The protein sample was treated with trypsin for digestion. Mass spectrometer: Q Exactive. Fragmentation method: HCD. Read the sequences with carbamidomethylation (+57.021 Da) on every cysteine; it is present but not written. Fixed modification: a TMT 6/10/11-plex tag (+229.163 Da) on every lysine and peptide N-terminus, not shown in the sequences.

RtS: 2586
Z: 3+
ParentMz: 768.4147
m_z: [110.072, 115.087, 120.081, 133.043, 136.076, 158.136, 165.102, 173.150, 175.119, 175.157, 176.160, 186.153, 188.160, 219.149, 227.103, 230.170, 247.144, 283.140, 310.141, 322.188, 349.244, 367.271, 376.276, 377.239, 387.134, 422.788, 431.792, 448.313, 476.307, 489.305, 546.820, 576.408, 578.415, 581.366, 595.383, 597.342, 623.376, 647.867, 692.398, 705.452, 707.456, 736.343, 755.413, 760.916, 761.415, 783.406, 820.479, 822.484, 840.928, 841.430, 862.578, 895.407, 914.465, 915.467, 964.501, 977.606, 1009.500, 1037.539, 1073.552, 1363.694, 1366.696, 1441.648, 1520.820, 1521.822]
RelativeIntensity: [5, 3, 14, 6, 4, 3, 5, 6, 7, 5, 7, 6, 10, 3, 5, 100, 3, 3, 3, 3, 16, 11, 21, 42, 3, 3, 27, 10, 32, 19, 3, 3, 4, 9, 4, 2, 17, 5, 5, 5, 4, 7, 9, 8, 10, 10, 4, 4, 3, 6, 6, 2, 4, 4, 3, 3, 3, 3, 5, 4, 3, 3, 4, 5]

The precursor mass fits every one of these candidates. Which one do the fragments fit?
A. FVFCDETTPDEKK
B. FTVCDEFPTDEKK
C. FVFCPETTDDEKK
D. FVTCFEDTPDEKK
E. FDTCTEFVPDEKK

C, FVFCPETTDDEKK. Matches (b and y ions) = 15 for A, 8 for B, 19 for C, 10 for D and 8 for E.

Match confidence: 0.99
Peaks accounted for: [(230.170, "cleaved tag"), (377.239, "b1+"), (476.307, "b2+"), (431.792, "y3++"), (376.276, "y1+"), (489.305, "y4++"), (623.376, "b3+"), (349.244, "a1+"), (120.081, "imm. F"), (367.271, "y2++"), (783.406, "b4+"), (448.313, "a2+"), (761.415, "y9++ 13C"), (755.413, "a4+"), (760.916, "y9++"), (841.430, "y10++ 13C"), (862.578, "y3+"), (133.043, "imm. C(cam)"), (227.103, "internal PE"), (1521.822, "y9+ 13C"), (647.867, "y7++"), (1520.820, "y9+"), (914.465, "y11++"), (595.383, "a3+"), (840.928, "y10++"), (1009.500, "b6+"), (977.606, "y4+"), (219.149, "internal VF-CO"), (387.134, "internal CPE"), (546.820, "y5++"), (247.144, "internal VF"), (1441.648, "b10+"), (422.788, "y3-H2O++"), (597.342, "y6++")]